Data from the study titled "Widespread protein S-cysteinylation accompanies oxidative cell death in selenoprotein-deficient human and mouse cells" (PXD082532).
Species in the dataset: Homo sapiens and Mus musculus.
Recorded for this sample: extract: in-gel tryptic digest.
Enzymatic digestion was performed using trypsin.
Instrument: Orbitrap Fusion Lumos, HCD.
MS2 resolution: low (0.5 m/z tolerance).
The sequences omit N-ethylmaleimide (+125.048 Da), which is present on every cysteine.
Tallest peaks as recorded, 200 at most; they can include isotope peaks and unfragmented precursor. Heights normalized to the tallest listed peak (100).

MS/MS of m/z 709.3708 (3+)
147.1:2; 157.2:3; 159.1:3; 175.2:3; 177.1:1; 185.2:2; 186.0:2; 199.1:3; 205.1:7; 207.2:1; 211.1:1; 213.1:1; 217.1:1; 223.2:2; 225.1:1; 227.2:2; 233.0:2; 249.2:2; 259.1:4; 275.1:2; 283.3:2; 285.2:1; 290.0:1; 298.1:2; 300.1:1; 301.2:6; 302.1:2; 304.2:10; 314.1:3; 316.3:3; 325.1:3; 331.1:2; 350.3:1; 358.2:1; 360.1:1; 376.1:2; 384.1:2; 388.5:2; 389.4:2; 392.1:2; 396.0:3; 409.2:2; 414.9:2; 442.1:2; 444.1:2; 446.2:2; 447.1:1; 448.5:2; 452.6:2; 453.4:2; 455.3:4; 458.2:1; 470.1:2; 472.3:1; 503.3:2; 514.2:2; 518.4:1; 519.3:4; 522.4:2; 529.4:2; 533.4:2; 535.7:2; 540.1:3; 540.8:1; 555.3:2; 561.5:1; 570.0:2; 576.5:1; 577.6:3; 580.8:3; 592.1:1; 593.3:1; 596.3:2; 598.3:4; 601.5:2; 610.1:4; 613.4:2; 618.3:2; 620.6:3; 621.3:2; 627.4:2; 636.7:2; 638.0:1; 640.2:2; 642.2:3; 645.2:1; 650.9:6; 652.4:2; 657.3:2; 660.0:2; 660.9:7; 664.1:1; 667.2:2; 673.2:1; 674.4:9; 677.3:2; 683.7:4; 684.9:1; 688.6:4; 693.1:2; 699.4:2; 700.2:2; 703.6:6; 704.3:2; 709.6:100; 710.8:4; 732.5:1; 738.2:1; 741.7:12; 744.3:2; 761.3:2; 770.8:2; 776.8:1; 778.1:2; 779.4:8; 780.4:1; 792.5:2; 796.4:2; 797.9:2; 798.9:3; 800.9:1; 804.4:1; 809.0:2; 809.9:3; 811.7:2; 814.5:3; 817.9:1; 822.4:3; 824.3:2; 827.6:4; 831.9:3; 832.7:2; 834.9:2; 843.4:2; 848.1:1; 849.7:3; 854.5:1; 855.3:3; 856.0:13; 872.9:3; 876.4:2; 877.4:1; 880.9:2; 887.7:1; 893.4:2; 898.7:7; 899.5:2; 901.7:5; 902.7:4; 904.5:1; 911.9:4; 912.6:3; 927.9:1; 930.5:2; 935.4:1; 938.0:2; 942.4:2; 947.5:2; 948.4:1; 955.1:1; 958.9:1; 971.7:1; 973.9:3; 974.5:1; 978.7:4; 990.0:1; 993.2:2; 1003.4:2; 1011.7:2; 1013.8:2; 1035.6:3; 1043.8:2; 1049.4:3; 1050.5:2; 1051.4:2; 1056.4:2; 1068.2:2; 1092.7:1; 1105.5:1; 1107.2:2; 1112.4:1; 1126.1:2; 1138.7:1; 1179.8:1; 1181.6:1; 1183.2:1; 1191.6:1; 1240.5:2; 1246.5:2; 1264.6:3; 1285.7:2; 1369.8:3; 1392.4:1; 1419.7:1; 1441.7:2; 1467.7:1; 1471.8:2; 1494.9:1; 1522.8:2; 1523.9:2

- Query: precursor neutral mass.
  That works out to 2125.091 Da: (m/z − 1.00728) × 3.

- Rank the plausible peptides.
  FGVICLEDLIHEIAFPGK, probability 99%

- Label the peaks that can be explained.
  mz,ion
147.1,y1
301.2,y3
519.3,y5
898.7,y8
620.6,y11^2+
741.7,y13^2+
911.9,y15^2+
205.1,b2
304.2,b3
683.7,b11^2+
1494.9,b12
804.4,b13^2+
674.4,b11-18^2+
177.1,a2
703.6,precursor-18^3+
899.5,y8 13C

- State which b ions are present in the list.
  b2, b3, b11, b12 and b13.